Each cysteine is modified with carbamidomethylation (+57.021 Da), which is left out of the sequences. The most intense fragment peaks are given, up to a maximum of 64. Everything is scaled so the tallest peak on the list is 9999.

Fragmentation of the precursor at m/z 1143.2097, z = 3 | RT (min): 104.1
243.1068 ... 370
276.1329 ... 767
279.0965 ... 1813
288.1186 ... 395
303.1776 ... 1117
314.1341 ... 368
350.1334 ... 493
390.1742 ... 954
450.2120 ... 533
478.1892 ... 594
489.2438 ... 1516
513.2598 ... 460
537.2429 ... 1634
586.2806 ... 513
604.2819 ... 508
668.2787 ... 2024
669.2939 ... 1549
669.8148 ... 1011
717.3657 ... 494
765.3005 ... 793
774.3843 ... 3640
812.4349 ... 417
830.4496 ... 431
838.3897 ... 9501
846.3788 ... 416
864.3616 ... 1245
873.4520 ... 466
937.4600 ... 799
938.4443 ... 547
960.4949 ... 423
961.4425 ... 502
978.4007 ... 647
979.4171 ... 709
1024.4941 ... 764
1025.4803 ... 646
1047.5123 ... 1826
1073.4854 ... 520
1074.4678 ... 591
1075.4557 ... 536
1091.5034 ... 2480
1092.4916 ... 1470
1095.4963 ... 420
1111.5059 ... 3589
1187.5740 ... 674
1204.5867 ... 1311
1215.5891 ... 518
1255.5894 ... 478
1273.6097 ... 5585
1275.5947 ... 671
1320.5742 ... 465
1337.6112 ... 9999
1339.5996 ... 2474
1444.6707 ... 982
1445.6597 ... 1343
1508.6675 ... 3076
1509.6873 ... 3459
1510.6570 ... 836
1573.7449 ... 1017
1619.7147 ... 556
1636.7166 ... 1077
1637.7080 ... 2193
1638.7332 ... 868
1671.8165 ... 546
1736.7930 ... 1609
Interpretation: YDAQTDAVNIIFQNVVQGNPESSVGLMSM(+15.99)AGR 0.99
Monoisotopic mass: 3426.6184 Da | Intensity explained: 71% | Protein match: VWFA domain-containing protein (SMACR_00467, A0A8S9A381) | Location: 26-57 | Observed mass: 3426.607 Da | Order not shown by the fragments: Y1-D2, T5-A7, F12-V16, G18-N19, P20-E21, G25-L26, A30-R32
Fragment ions: 243.1068 [QN internal] | 276.1329 [FQ internal] | 279.0965 [b2] | 288.1186 [TDA internal] | 303.1776 [y3] | 314.1341 [PES internal] | 350.1334 [b3] | 390.1742 [FQN internal] | 450.2120 [y4] | 478.1892 [b4] | 489.2438 [FQNV internal] | 537.2429 [y5] | 604.2819 [y6-64] | 668.2787 [y6] | 717.3657 [y7-64] | 765.3005 [b7] | 774.3843 [y8-64] | 838.3897 [y8] | 846.3788 [b8-18] | 864.3616 [b8] | 873.4520 [y9-64] | 937.4600 [y9] | 960.4949 [y10-64] | 978.4007 [b9] | 1024.4941 [y10] | 1073.4854 [b10-18] | 1074.4678 [b10-17] | 1091.5034 [b10] | 1111.5059 [y11] | 1187.5740 [b11-17] | 1204.5867 [b11] | 1273.6097 [y24-18^2] | 1320.5742 [y13-17] | 1337.6112 [y13] | 1444.6707 [y15-64] | 1508.6675 [y15] | 1619.7147 [y16-17] | 1636.7166 [y16] | 1671.8165 [y17-64]

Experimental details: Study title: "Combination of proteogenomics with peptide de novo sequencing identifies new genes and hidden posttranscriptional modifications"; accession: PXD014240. The sample comes from Sordaria macrospora. Sample details: strain: R19027 (wild type); genotype: wild type; genome: PRJNA391581; material: mycelium; time: 7 days; medium: BMM liquid medium; method: trypsin digestion, pH 8. The proteins had been digested by trypsin.